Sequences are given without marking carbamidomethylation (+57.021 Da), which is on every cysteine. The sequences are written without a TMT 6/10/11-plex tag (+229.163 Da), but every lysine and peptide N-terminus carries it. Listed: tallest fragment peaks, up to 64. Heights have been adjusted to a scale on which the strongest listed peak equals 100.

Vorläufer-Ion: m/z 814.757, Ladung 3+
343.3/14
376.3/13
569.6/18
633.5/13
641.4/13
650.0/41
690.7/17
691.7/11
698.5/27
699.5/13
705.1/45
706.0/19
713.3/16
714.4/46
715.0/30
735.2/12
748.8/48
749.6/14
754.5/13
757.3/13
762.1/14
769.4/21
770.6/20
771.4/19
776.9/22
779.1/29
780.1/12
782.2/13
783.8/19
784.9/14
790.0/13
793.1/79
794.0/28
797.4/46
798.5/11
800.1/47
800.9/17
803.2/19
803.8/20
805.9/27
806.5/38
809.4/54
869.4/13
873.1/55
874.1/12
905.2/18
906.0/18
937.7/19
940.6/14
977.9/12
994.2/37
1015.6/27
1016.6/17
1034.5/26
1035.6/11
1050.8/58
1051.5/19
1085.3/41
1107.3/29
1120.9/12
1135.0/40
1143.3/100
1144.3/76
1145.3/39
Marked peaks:
* 1034.5 = y9
* 650.0 = y11++
* 714.4 = y12++
* 873.1 = y15++
* 937.7 = y16++
* 994.2 = y17++
* 1050.8 = y18++
* 343.3 = b1
* 569.6 = b3
* 698.5 = b4
* 769.4 = b5
* 1015.6 = b7
* 705.1 = b10++
* 754.5 = b11++
* 790.0 = b12++
* 1085.3 = b17++
* 1135.0 = b18++
* 699.5 = b4 iso1
* 1016.6 = b7 iso1
* 1035.6 = y9 iso1
Assignment: LLLEAMDELEVAFNNTNVR, carrying a sodium ion in place of a proton (+21.982 Da) at an undetermined site
Conf.: 90%
Competing matches: nothing close
From protein: Acetyl-CoA carboxylase 1 (Acaca, Q5SWU9)

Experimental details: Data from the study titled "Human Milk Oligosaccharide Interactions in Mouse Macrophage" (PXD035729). Species: Mus musculus. Conditions of this sample: strain: RAW 264.7; material: macrophage cells; extract: streptavidin enrichment of probe-crosslinked proteins. Enzyme: trypsin. Fragmentation mode: CID. Expect fragment mass errors of up to 0.5 m/z.